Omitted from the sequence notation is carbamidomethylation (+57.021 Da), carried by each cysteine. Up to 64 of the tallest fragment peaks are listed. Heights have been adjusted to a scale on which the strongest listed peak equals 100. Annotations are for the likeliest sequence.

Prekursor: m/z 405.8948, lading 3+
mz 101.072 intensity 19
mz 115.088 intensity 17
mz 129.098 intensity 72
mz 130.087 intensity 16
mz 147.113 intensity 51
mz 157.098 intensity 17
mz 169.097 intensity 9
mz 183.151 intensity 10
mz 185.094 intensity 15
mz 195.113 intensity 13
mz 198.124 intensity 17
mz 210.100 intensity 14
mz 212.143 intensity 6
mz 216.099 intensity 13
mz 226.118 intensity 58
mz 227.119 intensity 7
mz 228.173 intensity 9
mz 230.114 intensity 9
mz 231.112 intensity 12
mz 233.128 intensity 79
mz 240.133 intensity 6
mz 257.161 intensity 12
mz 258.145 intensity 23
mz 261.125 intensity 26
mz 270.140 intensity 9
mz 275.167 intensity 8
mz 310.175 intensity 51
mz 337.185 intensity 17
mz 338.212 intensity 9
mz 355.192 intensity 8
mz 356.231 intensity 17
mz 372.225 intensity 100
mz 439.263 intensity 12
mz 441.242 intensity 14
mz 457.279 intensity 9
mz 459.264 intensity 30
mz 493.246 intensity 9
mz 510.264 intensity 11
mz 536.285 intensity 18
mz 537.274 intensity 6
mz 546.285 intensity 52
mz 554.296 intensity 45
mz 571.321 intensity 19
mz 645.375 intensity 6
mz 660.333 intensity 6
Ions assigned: [(147.113, "y1"), (275.167, "y2"), (372.225, "y3"), (459.264, "y4"), (546.285, "y5"), (228.173, "b2"), (356.231, "b3"), (457.279, "b4"), (571.321, "b5"), (130.087, "y1-NH3"), (257.161, "y2-H2O"), (258.145, "y2-NH3"), (355.192, "y3-NH3"), (441.242, "y4-H2O"), (439.263, "b4-H2O"), (554.296, "b5-NH3"), (157.098, "internal-SP-CO"), (185.094, "internal-SP"), (198.124, "internal-PQ-CO"), (216.099, "internal-TN"), (226.118, "internal-PQ"), (230.114, "internal-QT"), (101.072, "immonium Q")]
Peptide call: KVQTNVSSPQK
P(correct): 0.99
PTMs: none
Calculated mass: 1214.6619 Da
Bonds covered: 9 of 10
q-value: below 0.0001
Organism: Streptococcus pneumoniae
Observed mass: 1214.663 Da

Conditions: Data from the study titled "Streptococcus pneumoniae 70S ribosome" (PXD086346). In terms of species, the sample is from Streptococcus pneumoniae TIGR4. Recorded for this sample: strain: TIGR4; material: purified 70S ribosome; extract: in-gel trypsin digest, three gel slices. Enzyme: trypsin. Analysis was carried out on Q Exactive HF.